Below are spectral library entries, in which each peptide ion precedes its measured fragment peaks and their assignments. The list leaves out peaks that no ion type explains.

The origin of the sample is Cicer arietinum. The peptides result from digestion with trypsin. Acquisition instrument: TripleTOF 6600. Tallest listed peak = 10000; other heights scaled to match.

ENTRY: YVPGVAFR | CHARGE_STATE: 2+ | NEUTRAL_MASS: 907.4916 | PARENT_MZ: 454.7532
• 120.079;359 "Imm-F"
• 136.075;2942 "Imm-Y"
• 155.081;1018 "int(PG)"
• 175.119;419 "y1"
• 235.144;5693 "a2"
• 254.149;659 "int(VPG)"
• 263.141;1322 "b2"
• 323.687;9404 "y6++"
• 376.197;215 "y3-NH3"
• 393.228;1078 "y3"
• 492.294;1198 "y4"
• 532.294;180 "y5-NH3"
• 549.314;4578 "y5"
• 629.336;419 "y6-NH3"
• 646.367;10000 "y6"
• 745.438;138 "y7"
$$$$
Match confidence: 99%

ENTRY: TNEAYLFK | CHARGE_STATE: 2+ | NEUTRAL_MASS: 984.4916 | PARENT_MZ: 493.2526
• 120.081;1081 "Imm-F"
• 129.104;983 "y1-H2O"
• 130.087;891 "y1-NH3"
• 136.076;1179 "Imm-Y"
• 147.111;2358 "y1"
• 188.102;756 "a2"
• 198.084;884 "b2-H2O"
• 199.072;1676 "b2-NH3"
• 216.099;5522 "b2"
• 244.094;1081 "int(NE)"
• 276.171;884 "y2-H2O"
• 277.155;786 "y2-NH3"
• 294.181;4006 "y2"
• 327.131;590 "b3-H2O"
• 328.115;2556 "b3-NH3"
• 345.139;1555 "b3"
• 348.193;543 "int(AYL)"
• 399.154;1691 "b4-NH3"
• 407.264;3481 "y3"
• 477.233;696 "int(EAYL)"
• 570.328;6504 "y4"
• 641.366;6270 "y5"
• 675.302;738 "b6-NH3"
• 752.400;1716 "y6-H2O"
• 770.407;10000 "y6"
• 884.447;2581 "y7"
$$$$
Match confidence: 99%

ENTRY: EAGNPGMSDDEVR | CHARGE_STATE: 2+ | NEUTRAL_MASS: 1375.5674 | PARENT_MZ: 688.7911
• 173.095;1700 "a2"
• 183.078;2551 "b2-H2O"
• 212.105;2551 "int(NP)"
• 240.097;1700 "b3-H2O"
• 258.110;850 "b3"
• 403.229;1700 "y3"
• 503.216;7656 "y9++"
• 508.214;1700 "b6-H2O"
• 720.314;1700 "y6"
• 908.373;5952 "y8"
• 1005.428;10000 "y9"
$$$$
Match confidence: 99%

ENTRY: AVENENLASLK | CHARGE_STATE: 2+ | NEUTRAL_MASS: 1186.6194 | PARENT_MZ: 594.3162
• 129.101;795 "y1-H2O"
• 130.085;636 "y1-NH3"
• 143.119;6509 "a2"
• 147.112;1113 "y1"
• 171.112;4233 "b2"
• 260.195;636 "y2"
• 347.227;1907 "y3"
• 418.265;3870 "y4"
• 509.258;636 "y9++"
• 531.351;1113 "y5"
• 543.249;477 "b5"
• 645.394;1589 "y6"
• 756.420;636 "y7-H2O"
• 774.436;2384 "y7"
• 888.479;5845 "y8"
• 999.519;636 "y9-H2O"
• 1000.496;1272 "y9-NH3"
• 1017.517;10000 "y9"
$$$$
Match confidence: 99%